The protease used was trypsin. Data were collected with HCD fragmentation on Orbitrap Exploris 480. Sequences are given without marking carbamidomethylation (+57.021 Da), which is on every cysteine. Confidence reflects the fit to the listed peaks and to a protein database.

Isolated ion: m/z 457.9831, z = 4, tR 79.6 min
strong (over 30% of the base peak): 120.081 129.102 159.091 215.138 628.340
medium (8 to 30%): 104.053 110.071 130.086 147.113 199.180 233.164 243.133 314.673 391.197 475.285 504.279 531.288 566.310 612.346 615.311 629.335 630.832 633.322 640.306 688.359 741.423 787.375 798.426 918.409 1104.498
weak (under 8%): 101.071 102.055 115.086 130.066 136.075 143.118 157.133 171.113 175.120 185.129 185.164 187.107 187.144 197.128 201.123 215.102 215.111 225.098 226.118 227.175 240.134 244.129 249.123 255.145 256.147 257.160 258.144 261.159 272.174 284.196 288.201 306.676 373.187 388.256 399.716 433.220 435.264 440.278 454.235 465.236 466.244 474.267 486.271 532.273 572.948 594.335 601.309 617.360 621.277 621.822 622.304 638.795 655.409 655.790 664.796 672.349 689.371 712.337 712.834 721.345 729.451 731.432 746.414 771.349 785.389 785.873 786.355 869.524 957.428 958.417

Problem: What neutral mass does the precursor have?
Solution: The expression (m/z − 1.00728) × 4 evaluates to 1827.903 Da.

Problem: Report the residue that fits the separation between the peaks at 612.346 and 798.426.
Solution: Measured gap 186.080 versus residue mass 186.079: a match to tryptophan (W).

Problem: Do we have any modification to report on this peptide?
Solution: No.

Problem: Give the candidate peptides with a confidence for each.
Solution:
1. LFERPAADMWHSLQK	99%

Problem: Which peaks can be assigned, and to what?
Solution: 101.071 (Q immonium), 102.055 (E immonium), 104.053 (M immonium), 110.071 (H immonium), 120.081 (F immonium), 129.102 (y1-H2O), 130.086 (y1-NH3), 147.113 (y1), 159.091 (W immonium), 233.164 (a2), 240.134 (int(PAA)), 257.160 (y2-H2O), 258.144 (y2-NH3), 261.159 (b2), 306.676 (y5(2+)), 388.256 (y3), 399.716 (y6(2+)), 433.220 (int(FER)), 465.236 (y7(2+)), 466.244 (int(HSLQ)), 475.285 (y4), 594.335 (y5-H2O), 612.346 (y5), 712.337 (b12-H2O(2+)), 712.834 (b12-H2O(2+)+i), 721.345 (b12(2+)), 798.426 (y6)
Likely co-fragmented peptide: IEFDKLPGGELR, 3+, precursor 458.58. Ions: 175.120 (y1), 243.133 (b2), 288.201 (y2), 474.267 (y4), 531.288 (y5), 628.340 (y6), 633.322 (b5), 741.423 (y7), 869.524 (y8)